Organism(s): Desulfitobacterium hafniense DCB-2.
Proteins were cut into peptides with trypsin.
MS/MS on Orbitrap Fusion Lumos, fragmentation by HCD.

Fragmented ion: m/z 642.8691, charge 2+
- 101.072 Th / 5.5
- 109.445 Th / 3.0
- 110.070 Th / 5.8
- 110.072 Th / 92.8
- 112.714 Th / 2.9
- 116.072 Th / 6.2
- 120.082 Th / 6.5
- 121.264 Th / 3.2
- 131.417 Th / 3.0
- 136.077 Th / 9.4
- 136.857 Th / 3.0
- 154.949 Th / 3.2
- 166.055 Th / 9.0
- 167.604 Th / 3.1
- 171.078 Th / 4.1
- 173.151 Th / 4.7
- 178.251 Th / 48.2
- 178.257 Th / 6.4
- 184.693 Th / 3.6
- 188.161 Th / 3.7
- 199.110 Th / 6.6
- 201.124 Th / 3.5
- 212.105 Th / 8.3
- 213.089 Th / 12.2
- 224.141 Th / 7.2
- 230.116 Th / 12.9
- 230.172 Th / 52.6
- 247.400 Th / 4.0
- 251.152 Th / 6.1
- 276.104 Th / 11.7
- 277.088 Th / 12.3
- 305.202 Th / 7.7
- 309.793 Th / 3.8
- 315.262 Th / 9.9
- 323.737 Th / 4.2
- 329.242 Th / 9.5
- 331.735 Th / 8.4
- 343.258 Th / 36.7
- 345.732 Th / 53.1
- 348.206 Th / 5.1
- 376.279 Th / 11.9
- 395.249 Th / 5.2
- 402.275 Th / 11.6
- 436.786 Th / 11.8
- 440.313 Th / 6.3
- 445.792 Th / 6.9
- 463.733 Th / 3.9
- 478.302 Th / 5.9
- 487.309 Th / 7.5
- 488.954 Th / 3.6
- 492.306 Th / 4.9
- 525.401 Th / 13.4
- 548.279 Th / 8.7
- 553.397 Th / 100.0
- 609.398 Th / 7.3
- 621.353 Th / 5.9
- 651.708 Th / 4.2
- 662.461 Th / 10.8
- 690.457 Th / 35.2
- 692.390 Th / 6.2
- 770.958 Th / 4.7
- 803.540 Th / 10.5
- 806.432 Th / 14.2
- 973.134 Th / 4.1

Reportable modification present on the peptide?
Yes, record a TMT 6/10/11-plex tag on the N-terminus and oxidation on M9.

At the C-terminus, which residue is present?
The residue is methionine (M).

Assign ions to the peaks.
166.055: y1
343.258: b1
440.313: b2
553.397: b3
690.457: b4
345.732: b4²⁺
803.540: b5
402.275: b5²⁺
445.792: b6²⁺
230.116: y2-CH4SO
276.104: y2-H2O
277.088: y2-NH3
436.786: b6-H2O²⁺
487.309: b7-H2O²⁺
315.262: a1
525.401: a3
662.461: a4
201.124: int. LS
251.152: int. LH
348.206: int. PLH
101.072: imm(Q)
110.072: imm(H)
230.172: cleaved tag

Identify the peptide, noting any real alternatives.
{"(tmt)-LPLHLSTQM(ox)": "99%"}

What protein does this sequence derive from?
Peptidase U32 (Dhaf_3558, B8FQB5), residues 117 to 125.

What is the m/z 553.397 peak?
Ion b3 is the peak at m/z 553.397: the first 3 residues (LPL), charge 1+.

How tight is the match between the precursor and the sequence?
Calculated m/z: 642.8628; error: +9.8 ppm.